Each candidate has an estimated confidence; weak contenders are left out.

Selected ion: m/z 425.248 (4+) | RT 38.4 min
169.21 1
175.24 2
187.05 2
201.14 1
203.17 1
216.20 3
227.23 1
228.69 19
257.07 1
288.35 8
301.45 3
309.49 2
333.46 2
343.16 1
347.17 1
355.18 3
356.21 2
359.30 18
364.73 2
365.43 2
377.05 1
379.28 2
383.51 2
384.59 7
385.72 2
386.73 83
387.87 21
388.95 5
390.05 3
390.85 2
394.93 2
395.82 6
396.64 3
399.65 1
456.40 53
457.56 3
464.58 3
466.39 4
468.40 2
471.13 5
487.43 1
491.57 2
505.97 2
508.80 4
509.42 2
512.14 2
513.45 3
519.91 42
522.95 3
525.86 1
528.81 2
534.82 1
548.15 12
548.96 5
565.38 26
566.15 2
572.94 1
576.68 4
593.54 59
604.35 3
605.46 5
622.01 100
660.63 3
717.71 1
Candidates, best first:
* LLIRRPEC[Carbamidomethyl]FGPALR	99%
Molecular formula: C76H128N24O18S
Theoretical neutral mass: 1696.9559 Da
Intensity explained: 54%
Cleavages seen: 6 of 13
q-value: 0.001
Precursor neutral mass: 1696.963 Da
Order taken from the database: L1-C8
Peaks accounted for: y1 = 175.24; y2 = 288.35; y3 = 359.30; y4 = 456.40; y4²⁺ = 228.69; y5 = 513.45; y6 = 660.63; b8²⁺ = 519.91; b9²⁺ = 593.54; b10²⁺ = 622.01; y4+i = 457.56

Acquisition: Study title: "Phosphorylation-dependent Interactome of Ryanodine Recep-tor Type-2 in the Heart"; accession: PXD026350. The material is from Mus musculus. Sample conditions: material: heart ventricle lysate. The digesting enzyme was trypsin. Acquisition: CID on LTQ Orbitrap Discovery. Low-resolution MS/MS; allow 0.5 m/z on fragment masses.